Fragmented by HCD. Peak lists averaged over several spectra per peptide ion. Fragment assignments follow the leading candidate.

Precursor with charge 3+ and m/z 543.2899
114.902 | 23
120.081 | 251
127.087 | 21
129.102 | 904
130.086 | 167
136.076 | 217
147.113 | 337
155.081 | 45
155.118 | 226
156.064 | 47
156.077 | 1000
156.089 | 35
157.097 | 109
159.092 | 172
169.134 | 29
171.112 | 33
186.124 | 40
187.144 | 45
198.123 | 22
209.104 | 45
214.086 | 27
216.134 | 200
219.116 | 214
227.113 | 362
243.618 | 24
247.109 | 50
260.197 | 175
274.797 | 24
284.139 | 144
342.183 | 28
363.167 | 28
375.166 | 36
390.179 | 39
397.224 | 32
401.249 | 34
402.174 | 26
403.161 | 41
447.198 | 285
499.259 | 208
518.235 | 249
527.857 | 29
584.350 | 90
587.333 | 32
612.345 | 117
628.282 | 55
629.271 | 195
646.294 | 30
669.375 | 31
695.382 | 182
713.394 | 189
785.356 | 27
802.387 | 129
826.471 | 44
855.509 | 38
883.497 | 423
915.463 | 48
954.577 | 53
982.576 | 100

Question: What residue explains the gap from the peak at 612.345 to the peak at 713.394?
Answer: It works out to 101.049, which fits threonine (T) (residue mass 101.048).

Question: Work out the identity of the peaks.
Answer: 120.081 -> b2-NH3(2+), 129.102 -> int. GV-CO, 136.076 -> imm Y, 156.077 -> y1, 157.097 -> int. GV, 171.112 -> int. LG, 209.104 -> y2-H2O, 227.113 -> y2, 363.167 -> int. AGYA, 390.179 -> y3, 447.198 -> y4, 499.259 -> b4, 518.235 -> y5, 584.350 -> a5, 612.345 -> b5, 629.271 -> y6-NH3, 646.294 -> y6, 695.382 -> b6-H2O, 713.394 -> b6, 785.356 -> y8-NH3, 802.387 -> y8, 826.471 -> b7, 855.509 -> a8, 883.497 -> b8, 915.463 -> y9

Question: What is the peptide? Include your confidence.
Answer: VRENITLGVQAGYAH, very strong